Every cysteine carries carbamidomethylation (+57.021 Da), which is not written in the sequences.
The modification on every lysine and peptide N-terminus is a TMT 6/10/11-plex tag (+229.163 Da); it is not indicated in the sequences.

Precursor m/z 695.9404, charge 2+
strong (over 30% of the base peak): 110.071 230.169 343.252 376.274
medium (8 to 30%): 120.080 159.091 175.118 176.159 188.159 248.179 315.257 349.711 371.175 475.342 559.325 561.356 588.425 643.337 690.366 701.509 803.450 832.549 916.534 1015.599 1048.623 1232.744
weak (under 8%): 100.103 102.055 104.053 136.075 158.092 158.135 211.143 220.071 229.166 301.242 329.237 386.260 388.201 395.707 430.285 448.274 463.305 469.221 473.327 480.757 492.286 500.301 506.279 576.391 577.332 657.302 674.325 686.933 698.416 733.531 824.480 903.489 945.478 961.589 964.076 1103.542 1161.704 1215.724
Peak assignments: {"immonium E": 102.06, "immonium M": 104.05, "tag ion": 230.17, "a1": 315.26, "b1": 343.25, "y1": 376.27, "b2": 430.29, "y2": 475.34, "b3": 559.33, "y3": 588.43, "prec-H2O(2+)": 686.93, "b4": 690.37, "y4": 701.51, "b5": 803.45, "y5": 832.55, "b6": 916.53, "y6": 961.59, "b7": 1015.60, "y7": 1048.62}
Proposed peptide: ISEMLLVK
Confidence: 99%
Elemental formula: C58[13C]8H117N11[15N]2O16S; Intensity explained: 52%; Cleavages seen: 7 of 7; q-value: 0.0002; Source protein: Dynein axonemal heavy chain 2 (NEMVEDRAFT_v1g173194, A7SQG6); Location: 584-591; Residues whose order the peaks leave open: none

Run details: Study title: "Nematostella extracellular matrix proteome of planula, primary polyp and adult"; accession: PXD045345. organism=Nematostella vectensis. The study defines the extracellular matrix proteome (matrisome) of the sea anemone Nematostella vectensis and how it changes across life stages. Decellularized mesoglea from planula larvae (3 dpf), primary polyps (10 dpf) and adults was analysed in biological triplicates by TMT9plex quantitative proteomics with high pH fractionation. Sample conditions: material: decellularized mesoglea (extracellular matrix). The protein sample was treated with trypsin for digestion. The data come from Q Exactive.